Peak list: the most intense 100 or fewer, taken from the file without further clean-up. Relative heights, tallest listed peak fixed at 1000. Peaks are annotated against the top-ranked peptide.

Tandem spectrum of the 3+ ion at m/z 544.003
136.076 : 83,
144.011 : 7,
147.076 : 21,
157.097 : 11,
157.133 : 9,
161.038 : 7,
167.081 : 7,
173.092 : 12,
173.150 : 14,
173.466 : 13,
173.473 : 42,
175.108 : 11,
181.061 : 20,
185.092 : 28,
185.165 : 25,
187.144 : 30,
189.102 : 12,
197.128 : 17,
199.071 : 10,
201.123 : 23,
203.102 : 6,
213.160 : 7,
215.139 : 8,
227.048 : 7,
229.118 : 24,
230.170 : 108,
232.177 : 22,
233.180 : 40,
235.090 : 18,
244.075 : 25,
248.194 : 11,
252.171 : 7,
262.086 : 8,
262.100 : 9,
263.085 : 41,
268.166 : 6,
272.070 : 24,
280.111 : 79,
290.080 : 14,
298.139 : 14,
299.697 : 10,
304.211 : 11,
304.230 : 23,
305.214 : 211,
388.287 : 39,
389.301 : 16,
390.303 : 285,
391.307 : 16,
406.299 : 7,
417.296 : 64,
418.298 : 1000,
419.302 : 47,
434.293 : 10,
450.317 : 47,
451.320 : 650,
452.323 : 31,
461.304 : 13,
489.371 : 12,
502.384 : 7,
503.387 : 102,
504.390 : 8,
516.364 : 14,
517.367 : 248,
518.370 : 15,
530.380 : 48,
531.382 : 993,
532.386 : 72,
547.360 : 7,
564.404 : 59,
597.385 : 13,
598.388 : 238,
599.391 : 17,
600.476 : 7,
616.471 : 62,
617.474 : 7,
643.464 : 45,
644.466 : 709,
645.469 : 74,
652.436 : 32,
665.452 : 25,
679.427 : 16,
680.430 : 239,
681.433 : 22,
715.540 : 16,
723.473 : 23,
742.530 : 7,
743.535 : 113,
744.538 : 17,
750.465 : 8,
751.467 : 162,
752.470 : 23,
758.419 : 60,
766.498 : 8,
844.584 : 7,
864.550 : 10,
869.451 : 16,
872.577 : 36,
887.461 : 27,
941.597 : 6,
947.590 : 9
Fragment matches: y(1) +K[iTRAQ8plex] at 451.320 | y(2) +F at 598.388 | y(2) 2+ at 299.697 | y(3) +C[Carbamidomethyl] at 758.419 | y(4) +E at 887.461 | b(1) +[iTRAQ8plex]-L at 418.298 | b(2) +I at 531.382 | b(3) +L at 644.466 | b(4) +V at 743.535 | b(5) +E at 872.577 | y(1)-NH3 at 434.293 | y(4)-H2O at 869.451 | a(1) at 390.303 | a(2) at 503.387 | a(3) at 616.471 | a(4) at 715.540 | a(5) at 844.584 | int LV-CO at 185.165 | int VE-CO at 201.123 | int LV at 213.160 | int VE at 229.118 | int EC[Carbamidomethyl]-CO at 262.086 | int EC[Carbamidomethyl]-H2O at 272.070 | int EC[Carbamidomethyl] at 290.080 | whole tag at 305.214 | a(1) M+1 at 391.307 | b(1) M+1 at 419.302 | y(1) M+1 at 452.323 | a(2) M+1 at 504.390 | b(2) M+1 at 532.386 | y(2) M+1 at 599.391 | a(3) M+1 at 617.474 | b(3) M+1 at 645.469 | b(4) M+1 at 744.538
Top candidate: [iTRAQ8plex]-LILVEC[Carbamidomethyl]FK[iTRAQ8plex]
Reliability: very high
Other possibilities: none
Elemental formula: C62[13C]14H128N16[15N]2O18S; Bonds covered: 7 of 7; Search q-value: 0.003; Protein: tRNA acetyltransferase TAN1 (TAN1, P53072); Position in protein: 243-250; Organism: Saccharomyces cerevisiae; Measured neutral mass: 1628.987 Da

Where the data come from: The sample originates from Saccharomyces cerevisiae. Proteins were cut into peptides with trypsin. Fragmentation type: HCD.